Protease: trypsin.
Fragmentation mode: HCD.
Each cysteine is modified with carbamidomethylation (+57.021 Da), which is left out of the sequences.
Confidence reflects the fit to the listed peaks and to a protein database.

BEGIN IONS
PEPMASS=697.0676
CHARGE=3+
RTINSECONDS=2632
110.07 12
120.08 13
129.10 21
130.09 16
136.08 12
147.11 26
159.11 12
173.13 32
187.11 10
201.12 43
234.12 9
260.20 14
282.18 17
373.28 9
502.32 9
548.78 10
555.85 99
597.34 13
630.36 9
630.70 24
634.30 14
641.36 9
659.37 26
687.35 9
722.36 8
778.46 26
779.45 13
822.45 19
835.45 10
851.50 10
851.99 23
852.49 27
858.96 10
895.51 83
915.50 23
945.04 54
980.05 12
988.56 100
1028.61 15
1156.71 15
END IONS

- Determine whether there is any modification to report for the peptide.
  No reportable modification.

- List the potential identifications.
  * ISVSFYHVKNNGKIELIK (99%)

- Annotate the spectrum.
  imm H 110.07, imm F 120.08, y(1)-H2O 129.10, y(1)-NH3 130.09, imm Y 136.08, y(1) 147.11, internal-SV-CO 159.11, a(2) 173.13, internal-SV 187.11, b(2) 201.12, y(2) 260.20, b(3)-H2O 282.18, y(3) 373.28, y(4) 502.32, y(15)+++ 597.34, y(16)+++ 630.36, y(17)+++ 659.37, y(13)++ 778.46, y(14)++ 851.99, y(14)++ isotope 852.49, b(15)++ 858.96, y(15)++ 895.51, b(16)++ 915.50, y(16)++ 945.04, y(17)-NH3++ 980.05, y(17)++ 988.56, y(9) 1028.61, y(10) 1156.71